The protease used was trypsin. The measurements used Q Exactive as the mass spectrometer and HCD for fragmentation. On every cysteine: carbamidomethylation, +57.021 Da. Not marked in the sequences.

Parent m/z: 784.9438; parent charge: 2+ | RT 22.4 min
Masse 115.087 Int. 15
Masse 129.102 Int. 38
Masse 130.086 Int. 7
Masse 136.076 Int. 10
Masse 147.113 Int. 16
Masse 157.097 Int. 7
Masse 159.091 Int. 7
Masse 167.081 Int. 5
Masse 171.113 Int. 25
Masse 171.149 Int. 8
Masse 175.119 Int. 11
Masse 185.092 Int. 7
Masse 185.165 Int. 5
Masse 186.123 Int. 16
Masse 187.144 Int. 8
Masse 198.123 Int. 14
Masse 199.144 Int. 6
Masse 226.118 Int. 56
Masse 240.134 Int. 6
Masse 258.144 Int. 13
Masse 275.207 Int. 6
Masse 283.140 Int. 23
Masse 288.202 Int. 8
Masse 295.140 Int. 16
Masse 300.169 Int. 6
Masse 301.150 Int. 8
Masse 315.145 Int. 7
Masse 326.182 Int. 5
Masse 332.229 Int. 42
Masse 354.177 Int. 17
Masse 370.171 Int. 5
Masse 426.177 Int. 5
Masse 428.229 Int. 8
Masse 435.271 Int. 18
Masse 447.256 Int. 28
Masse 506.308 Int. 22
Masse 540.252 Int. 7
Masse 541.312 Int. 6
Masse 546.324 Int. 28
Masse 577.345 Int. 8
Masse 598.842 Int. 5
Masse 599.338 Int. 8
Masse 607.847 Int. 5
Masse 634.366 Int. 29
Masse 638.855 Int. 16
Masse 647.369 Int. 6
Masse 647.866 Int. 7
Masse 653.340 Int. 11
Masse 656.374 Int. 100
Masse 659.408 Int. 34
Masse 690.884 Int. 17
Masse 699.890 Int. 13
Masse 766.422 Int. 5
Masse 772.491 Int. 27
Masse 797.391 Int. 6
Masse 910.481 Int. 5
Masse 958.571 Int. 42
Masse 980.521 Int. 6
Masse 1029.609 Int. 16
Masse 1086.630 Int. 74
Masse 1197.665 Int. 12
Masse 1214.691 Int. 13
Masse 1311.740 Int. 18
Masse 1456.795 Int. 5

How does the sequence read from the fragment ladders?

The precursor has m/z 784.9438 and charge 2+, which gives a neutral mass of 1567.873 Da.

y series, C-terminal end first, starting from the mass of water plus a proton (19.018):
y1 147.113: +128.095 = K
y2 275.207: +128.094 = K
y3 332.229: +57.022 = G
y4 447.256: +115.027 = D
y5 546.324: +99.068 = V
y6 659.408: +113.084 = L/I
y7 772.491: +113.083 = L/I
y8 958.571: +186.080 = W
y9 1029.609: +71.038 = A
y10 1086.630: +57.021 = G
y11 1214.691: +128.061 = Q
y12 1311.740: +97.049 = P
From the end of the y ladder to the whole peptide (MH+): 257.14 = a gap that fits E + K, or R + T (order open)

We read the b series from the N-terminus, starting from a proton (1.007):
b2 171.113: +170.106 = a gap that fits A + V, or G + L/I (order open)
b3 258.144: +87.031 = S
b 797.391: +539.247 = an unassigned stretch
b 910.481: +113.090 = L/I

What the steps support is [170.106]SPQGAWLLVDGKK; they leave the rest open. Each L may be isoleucine.

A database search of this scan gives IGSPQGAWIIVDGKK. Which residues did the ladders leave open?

Gap 170.106 -> IG (170.106)
Peptide mass: 1567.872 Da (calculated).

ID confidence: 0.99
Peak identities: y1-H2O = 129.102 | y1-NH3 = 130.086 | y1 = 147.113 | int. SP-CO = 157.097 | immonium W = 159.091 | int. SP-H2O = 167.081 | b2 = 171.113 | int. SP = 185.092 | int. GK = 186.123 | int. PQ-CO = 198.123 | int. PQ = 226.118 | b3-H2O = 240.134 | b3 = 258.144 | y2 = 275.207 | int. PQG = 283.140 | int. WI = 300.169 | int. DGK = 301.150 | int. GAW = 315.145 | y3 = 332.229 | int. PQGA = 354.177 | int. GSPQ = 370.171 | int. GAWI = 428.229 | y4 = 447.256 | int. PQGAW = 540.252 | y5 = 546.324 | y11-H2O^2+ = 598.842 | y11-NH3^2+ = 599.338 | y11^2+ = 607.847 | y12-H2O^2+ = 647.369 | y12-NH3^2+ = 647.866 | int. PQGAWI = 653.340 | y12^2+ = 656.374 | y6 = 659.408 | y13-H2O^2+ = 690.884 | y13^2+ = 699.890 | y7 = 772.491 | b8 = 797.391 | b9 = 910.481 | y8 = 958.571 | y9 = 1029.609 | y10 = 1086.630 | y11-NH3 = 1197.665 | y11 = 1214.691 | y12 = 1311.740